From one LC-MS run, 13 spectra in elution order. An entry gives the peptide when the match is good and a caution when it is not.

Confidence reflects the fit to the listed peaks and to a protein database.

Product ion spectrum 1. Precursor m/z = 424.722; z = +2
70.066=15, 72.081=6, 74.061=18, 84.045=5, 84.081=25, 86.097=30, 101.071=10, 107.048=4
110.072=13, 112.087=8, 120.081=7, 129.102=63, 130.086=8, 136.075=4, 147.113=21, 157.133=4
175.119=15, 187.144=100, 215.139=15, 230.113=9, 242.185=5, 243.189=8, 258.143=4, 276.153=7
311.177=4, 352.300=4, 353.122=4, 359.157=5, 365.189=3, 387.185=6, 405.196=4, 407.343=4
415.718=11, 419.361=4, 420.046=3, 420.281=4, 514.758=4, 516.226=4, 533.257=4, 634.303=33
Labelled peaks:
147.113 y1 +K
276.153 y2 +E
405.196 y3 +E
533.257 y4 +Q
634.303 y5 +T
215.139 b2 +TL
129.102 y1-H2O
130.086 y1-NH3
258.143 y2-H2O
387.185 y3-H2O
516.226 y4-NH3
365.189 y6-H2O²⁺
74.061 a1
187.144 a2
415.718 precursor-H2O²⁺
230.113 int(TQ)
359.157 int(TQE)
84.045 imm(E-H2O)
84.081 imm(K-NH3)
86.097 imm(L/I)
101.071 imm(Q)
Top candidate: TLTQEEK
Chance of being right: 0.99
Alternatives: -
Modifications: none
Matched intensity: 76%
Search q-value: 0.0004
Species: Homo sapiens

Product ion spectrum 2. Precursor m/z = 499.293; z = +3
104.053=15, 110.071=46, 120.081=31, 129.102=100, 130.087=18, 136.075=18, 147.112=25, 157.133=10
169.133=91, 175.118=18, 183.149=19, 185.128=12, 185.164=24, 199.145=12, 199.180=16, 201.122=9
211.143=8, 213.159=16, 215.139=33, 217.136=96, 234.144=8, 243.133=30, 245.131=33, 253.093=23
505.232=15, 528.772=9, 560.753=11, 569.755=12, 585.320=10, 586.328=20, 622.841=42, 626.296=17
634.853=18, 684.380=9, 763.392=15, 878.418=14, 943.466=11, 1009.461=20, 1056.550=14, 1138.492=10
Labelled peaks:
147.112 y1 +K
943.466 y7
1056.550 y8 +L
528.772 y8²⁺
585.320 y9²⁺ +I
634.853 y10²⁺ +V
684.380 y11²⁺ +V
129.102 y1-H2O
130.087 y1-NH3
211.143 b2-NH3
120.081 imm(F)
136.075 imm(Y)
Top candidate: KVVILSQDRFYK
Chance of being right: 0.99
Alternatives: -
Modifications: none
Matched intensity: 28%
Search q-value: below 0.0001
Species: Homo sapiens

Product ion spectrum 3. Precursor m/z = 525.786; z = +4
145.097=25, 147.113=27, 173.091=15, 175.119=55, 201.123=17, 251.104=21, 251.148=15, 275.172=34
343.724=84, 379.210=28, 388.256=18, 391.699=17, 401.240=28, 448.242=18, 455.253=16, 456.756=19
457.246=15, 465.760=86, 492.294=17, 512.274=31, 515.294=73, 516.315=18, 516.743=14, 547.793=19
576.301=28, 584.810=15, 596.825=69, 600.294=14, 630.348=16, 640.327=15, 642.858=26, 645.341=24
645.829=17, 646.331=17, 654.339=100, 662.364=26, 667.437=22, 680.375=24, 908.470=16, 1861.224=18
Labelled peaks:
175.119 y1 +R
343.724 y6²⁺
401.240 y7²⁺ +D
465.760 y8²⁺ +E
515.294 y9²⁺ +V
596.825 y10²⁺ +Y
654.339 y11²⁺ +D
379.210 b3 +IQH
492.294 b4 +L
680.375 b6 +ST
456.756 y8-H2O²⁺
457.246 y8-NH3²⁺
645.341 y11-H2O²⁺
645.829 y11-NH3²⁺
662.364 b6-H2O
201.123 int(LS)
251.148 int(HL)
646.331 y11-NH3²⁺ 13C
Top candidate: IQHLSTIDYVEDGKGIRR
Chance of being right: 0.99
Alternatives: -
Modifications: none
Matched intensity: 62%
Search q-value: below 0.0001
Species: Homo sapiens

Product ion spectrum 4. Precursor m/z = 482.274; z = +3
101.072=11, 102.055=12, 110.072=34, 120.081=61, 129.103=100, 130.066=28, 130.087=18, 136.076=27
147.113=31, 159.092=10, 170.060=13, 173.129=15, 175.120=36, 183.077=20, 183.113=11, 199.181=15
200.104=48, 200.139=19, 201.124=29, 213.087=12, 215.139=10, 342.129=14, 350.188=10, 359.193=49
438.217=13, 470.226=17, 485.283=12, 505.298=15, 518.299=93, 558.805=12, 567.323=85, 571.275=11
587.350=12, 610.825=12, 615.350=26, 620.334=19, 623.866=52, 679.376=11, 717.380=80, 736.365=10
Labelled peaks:
147.113 y1 +K
505.298 y4 +EKT
717.380 y6 +PD
359.193 y6²⁺
518.299 b4
615.350 b5 +P
129.103 y1-H2O
130.087 y1-NH3
350.188 y6-H2O²⁺
342.129 int(PDE)
470.226 int(PDEK)
571.275 int(PDEKT)
102.055 imm(E)
120.081 imm(F)
Top candidate: KIEFPLPDEKTK
Chance of being right: 0.99
Alternatives: -
Modifications: none
Matched intensity: 48%
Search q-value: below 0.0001
Species: Homo sapiens

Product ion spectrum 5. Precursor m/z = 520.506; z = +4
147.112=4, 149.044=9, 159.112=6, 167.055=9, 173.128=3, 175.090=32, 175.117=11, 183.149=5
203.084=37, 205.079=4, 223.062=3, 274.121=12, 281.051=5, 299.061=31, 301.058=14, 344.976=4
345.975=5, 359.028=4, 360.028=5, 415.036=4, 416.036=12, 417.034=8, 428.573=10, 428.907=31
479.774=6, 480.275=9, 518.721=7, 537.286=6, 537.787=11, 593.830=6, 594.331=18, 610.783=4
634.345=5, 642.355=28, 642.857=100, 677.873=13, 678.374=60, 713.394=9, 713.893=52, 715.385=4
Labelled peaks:
147.112 y1 +K
518.721 y8²⁺
610.783 y10²⁺ +AI
Top candidate: KNLDSTTVAIHDEEIYCK
Chance of being right: 0.60
Alternatives: -

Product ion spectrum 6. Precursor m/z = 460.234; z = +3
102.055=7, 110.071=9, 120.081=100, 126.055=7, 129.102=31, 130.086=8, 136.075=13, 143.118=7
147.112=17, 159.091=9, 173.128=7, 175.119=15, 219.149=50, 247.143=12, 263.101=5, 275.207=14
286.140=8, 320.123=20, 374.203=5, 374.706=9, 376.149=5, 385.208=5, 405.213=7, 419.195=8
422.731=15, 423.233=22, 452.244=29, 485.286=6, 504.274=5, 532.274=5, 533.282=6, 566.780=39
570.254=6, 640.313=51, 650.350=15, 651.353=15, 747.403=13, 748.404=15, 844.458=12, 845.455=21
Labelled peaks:
175.119 y1 +R
452.244 y7²⁺
566.780 y9²⁺ +ND
640.313 y10²⁺ +F
247.143 b2 +VF
219.149 a2
120.081 imm(F)
Top candidate: VFNDCRDIIQR
Chance of being right: 0.90
Alternatives: -
Modifications: none
Matched intensity: 45%
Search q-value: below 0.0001
Probably co-isolated: VFDGIPPPYDKK, 3+, precursor 459.25. Ions: y1 147.112, y2 275.207, b4 419.195, b5 532.274, y5 650.350, y6 747.403, y7 844.458

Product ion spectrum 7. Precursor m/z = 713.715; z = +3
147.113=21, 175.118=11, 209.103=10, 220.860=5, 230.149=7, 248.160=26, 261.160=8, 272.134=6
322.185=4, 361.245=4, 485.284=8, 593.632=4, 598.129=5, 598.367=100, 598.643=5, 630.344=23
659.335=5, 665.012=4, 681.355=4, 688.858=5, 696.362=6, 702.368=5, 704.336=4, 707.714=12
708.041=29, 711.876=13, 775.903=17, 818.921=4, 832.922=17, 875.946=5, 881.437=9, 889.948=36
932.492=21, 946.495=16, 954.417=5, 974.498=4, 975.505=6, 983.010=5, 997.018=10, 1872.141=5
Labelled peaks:
147.113 y1 +K
248.160 y2 +T
361.245 y3 +L
272.134 b2 +RD
630.344 b11²⁺
711.876 b12²⁺ +Y
775.903 b13²⁺ +Q
832.922 b14²⁺ +N
889.948 b15²⁺ +N
946.495 b16²⁺ +L
997.018 b17²⁺ +T
230.149 y2-H2O
983.010 y17-H2O²⁺
881.437 b15-NH3²⁺
707.714 precursor-H2O³⁺
708.041 precursor-NH3³⁺
Top candidate: RDAYVSRLNAIYQNNLTK
Chance of being right: 0.90
Alternatives: -
Modifications: none
Matched intensity: 51%
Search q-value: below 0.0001
Species: Homo sapiens

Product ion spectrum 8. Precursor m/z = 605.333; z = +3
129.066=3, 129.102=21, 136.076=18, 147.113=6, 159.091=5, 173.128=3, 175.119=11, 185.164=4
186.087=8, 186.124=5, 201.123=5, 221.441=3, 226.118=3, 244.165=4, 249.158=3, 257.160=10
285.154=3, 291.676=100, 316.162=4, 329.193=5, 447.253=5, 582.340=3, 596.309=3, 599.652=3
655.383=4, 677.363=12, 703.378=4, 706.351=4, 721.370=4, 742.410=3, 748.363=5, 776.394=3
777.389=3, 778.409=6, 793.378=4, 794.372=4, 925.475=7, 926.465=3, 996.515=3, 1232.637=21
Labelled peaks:
175.119 y1 +R
329.193 y3 +PG
582.340 y5 +PR
291.676 y5²⁺
703.378 b6
1232.637 b11
599.652 precursor-NH3³⁺
316.162 int(PAF)
Top candidate: RQFSALVPAFDPRPGR
Chance of being right: 0.90
Alternatives: -
Modifications: none
Matched intensity: 47%
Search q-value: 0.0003
Species: Homo sapiens

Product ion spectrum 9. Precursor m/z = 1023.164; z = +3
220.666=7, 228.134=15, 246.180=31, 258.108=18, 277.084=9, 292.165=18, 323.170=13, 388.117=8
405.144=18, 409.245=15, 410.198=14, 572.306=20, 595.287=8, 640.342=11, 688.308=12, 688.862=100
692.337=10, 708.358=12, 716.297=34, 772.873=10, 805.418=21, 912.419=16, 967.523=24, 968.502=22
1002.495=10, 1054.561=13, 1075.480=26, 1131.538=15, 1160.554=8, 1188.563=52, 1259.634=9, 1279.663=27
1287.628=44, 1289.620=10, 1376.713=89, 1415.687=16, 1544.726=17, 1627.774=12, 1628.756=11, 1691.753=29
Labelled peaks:
246.180 y2 +KV
409.245 y3 +Y
572.306 y4 +Y
967.523 y8
1054.561 y9 +S
1279.663 y11 +PQ
640.342 y11²⁺
1376.713 y12 +P
688.862 y12²⁺
716.297 b7
912.419 b9 +PV
1075.480 b10 +Y
1188.563 b11 +I
1287.628 b12 +V
1415.687 b13 +Q
708.358 b13²⁺
1544.726 b14 +E
772.873 b14²⁺
1691.753 b15 +M[Oxidation]
1627.774 b15-CH4SO
1259.634 a12
228.134 int(VQ)
258.108 int(QE)
277.084 int(EM[Oxidation])
292.165 int(YK)
323.170 int(PPQ)
405.144 int(QEM[Oxidation])
Top candidate: VSGDYGHPVYIVQEM[Oxidation]PPQSPANIYYKV
Chance of being right: 0.99
Alternatives: -
Modifications: oxidation on M15
Matched intensity: 82%
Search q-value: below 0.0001

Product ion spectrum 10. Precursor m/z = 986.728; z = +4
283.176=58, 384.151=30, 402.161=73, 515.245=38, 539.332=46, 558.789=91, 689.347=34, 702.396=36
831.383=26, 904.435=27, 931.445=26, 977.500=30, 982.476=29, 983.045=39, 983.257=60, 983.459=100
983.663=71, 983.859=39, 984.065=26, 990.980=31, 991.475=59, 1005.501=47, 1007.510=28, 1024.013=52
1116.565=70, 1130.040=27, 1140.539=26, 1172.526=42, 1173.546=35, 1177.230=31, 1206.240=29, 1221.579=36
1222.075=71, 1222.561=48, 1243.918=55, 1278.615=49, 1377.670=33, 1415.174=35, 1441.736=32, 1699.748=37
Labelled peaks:
1116.565 y9
558.789 y9²⁺
1441.736 y12 +PID
1024.013 y17²⁺
1130.040 y19²⁺ +PD
1173.546 y20²⁺ +S
1243.918 y33³⁺
982.476 precursor-NH3⁴⁺
689.347 int(PEYLVS)
Top candidate: TLNSSAASQHPEYLVSPDPEHLEPIDPKELLEECR
Chance of being right: 0.60
Alternatives: -

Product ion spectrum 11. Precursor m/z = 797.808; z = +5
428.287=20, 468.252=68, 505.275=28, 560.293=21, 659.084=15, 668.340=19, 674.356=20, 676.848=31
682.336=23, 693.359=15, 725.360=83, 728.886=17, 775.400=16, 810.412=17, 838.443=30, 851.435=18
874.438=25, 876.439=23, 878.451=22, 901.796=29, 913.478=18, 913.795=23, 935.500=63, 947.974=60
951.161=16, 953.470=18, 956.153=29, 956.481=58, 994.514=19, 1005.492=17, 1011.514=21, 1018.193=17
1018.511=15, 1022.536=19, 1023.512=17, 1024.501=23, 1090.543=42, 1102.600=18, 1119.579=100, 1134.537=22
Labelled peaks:
505.275 y5
668.340 y6 +Y
725.360 y7 +G
838.443 y8 +L
935.500 y9 +P
468.252 y9²⁺
1022.536 y10 +S
1119.579 y11 +P
560.293 y11²⁺
913.478 y25³⁺
951.161 y26³⁺ +I
428.287 b4
674.356 b6 +DM
775.400 b7 +T
876.439 b8 +T
1005.492 b9 +E
1134.537 b10 +E
901.796 b24³⁺
956.153 b25³⁺ +Y
956.481 b25³⁺ 13C
Top candidate: SLKVDMTTEEIDALVHREIISHNAYPSPLGYGGFPK
Chance of being right: 0.90
Alternatives: -
Modifications: none
Matched intensity: 60%
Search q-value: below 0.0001
Species: Homo sapiens

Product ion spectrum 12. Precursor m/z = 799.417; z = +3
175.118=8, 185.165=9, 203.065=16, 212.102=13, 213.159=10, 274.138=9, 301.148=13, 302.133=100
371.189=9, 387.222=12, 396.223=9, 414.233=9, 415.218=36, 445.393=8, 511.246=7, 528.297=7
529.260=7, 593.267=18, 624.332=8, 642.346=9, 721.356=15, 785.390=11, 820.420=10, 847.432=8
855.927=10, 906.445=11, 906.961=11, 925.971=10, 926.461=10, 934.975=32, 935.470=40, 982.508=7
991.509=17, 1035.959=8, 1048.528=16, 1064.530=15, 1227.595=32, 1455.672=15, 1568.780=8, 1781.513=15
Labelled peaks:
593.267 y5
721.356 y6 +K
1064.530 y9 +ETL
1227.595 y10 +Y
1568.780 y13 +LDI
820.420 y14²⁺ +A
855.927 y15²⁺ +A
906.445 y16²⁺ +T
934.975 y17²⁺ +G
991.509 y18²⁺ +L
203.065 b2 +SD
302.133 b3 +V
415.218 b4 +L
528.297 b5 +L
847.432 y15-NH3²⁺
925.971 y17-H2O²⁺
926.461 y17-NH3²⁺
982.508 y18-H2O²⁺
274.138 a3
387.222 a4
185.165 int(VL-CO)
213.159 int(VL)
301.148 int(GTAA)
371.189 int(AALD)
935.470 y17²⁺ 13C
Top candidate: SDVLLGTAALDIYETLKSNNMK
Chance of being right: 0.99
Alternatives: -
Modifications: none
Matched intensity: 75%
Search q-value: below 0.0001
Species: Homo sapiens

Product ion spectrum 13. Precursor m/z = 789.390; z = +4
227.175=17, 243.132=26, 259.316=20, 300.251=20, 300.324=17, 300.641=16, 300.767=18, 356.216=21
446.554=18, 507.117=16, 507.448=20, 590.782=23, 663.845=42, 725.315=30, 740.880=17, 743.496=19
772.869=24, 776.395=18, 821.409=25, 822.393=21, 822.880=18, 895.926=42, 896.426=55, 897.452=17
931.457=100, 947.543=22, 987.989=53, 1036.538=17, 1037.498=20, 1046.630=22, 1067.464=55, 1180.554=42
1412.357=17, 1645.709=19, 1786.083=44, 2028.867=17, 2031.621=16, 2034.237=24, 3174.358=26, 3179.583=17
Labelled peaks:
663.845 y10²⁺
772.869 y12²⁺ +CD
822.393 y13²⁺ +V
895.926 y14²⁺ +F
931.457 y15²⁺ +A
987.989 y16²⁺ +L
725.315 b6
1067.464 b9 +LDN
1180.554 b10 +L
590.782 b10²⁺
227.175 int(LL)
243.132 int(EI)
896.426 y14²⁺ 13C
Top candidate: [Gln->pyro-Glu]-QNRDEVLDNLLAFVCDIRPEIHENYR
Chance of being right: 0.90
Alternatives: -
Modifications: cyclisation to pyroglutamate on the N-terminus
Matched intensity: 49%
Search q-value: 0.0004
Species: Homo sapiens

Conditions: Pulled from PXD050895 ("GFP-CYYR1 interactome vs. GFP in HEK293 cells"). Sampled organism(s): Homo sapiens. Cleavage enzyme: trypsin. The instrument was Q Exactive HF-X, and the fragmentation method was HCD.